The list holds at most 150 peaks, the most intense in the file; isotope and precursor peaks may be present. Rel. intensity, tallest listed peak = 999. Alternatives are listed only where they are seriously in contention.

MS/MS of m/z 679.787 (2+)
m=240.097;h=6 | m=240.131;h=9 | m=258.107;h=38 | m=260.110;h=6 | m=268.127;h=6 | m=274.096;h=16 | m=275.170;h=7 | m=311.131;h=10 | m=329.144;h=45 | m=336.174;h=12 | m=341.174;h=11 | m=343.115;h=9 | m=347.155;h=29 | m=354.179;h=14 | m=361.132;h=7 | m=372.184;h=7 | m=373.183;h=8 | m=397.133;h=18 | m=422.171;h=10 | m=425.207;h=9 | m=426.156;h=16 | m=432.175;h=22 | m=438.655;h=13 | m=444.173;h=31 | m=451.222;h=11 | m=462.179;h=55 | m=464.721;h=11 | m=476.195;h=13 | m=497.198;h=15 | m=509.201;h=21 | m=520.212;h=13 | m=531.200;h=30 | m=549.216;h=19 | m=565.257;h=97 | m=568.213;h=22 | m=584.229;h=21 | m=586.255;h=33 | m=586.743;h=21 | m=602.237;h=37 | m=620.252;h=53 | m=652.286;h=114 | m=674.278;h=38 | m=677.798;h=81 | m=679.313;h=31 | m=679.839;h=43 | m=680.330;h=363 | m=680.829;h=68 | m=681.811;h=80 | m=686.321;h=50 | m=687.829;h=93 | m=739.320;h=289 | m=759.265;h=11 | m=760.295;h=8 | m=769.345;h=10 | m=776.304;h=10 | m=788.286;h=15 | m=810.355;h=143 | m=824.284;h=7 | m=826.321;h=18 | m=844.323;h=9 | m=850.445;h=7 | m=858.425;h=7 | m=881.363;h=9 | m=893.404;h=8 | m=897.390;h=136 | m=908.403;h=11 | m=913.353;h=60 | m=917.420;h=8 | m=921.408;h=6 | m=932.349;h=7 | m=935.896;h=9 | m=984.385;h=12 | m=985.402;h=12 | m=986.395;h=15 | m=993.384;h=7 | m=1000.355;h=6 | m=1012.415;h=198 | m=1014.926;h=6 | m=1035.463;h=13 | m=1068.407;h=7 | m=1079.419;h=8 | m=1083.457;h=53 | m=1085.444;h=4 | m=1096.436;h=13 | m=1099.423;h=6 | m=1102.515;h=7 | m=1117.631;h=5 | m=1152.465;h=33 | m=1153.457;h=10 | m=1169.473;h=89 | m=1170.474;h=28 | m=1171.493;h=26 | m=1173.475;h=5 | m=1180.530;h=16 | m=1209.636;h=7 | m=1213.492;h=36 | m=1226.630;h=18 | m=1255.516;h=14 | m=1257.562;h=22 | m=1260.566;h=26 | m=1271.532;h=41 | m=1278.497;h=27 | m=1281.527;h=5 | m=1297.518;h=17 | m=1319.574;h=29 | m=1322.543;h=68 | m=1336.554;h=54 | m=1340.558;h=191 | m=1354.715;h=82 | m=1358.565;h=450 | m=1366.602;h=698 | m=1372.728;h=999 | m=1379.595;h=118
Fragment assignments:
565.257	y5
652.286	y6
739.320	y7
810.355	y8
897.390	y9
1012.415	y10
1083.457	y11
1271.532	y13
347.155	b4
462.179	b5
549.216	b6
620.252	b7
1152.465	y12-H2O
258.107	b3-H2O
329.144	b4-H2O
444.173	b5-H2O
531.200	b6-H2O
602.237	b7-H2O
776.304	b9-H2O
1079.419	b12-H2O
1358.565	p
361.132	internal SADS
Best match: STSADSASSSDTSR
Est. probability: 99%
Runners-up: none in contention
Formula: C49H83N17O28
Intensity explained: 32%
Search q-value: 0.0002
Taxon: Mus musculus
Observed mass: 1357.559 Da

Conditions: Sample species: Mus musculus. Proteolytic enzyme: trypsin. Tandem mass spectra were obtained on timsTOF Pro 2. The peak lists were processed by MaxQuant, which moves fragments of known charge to their 1+ m/z.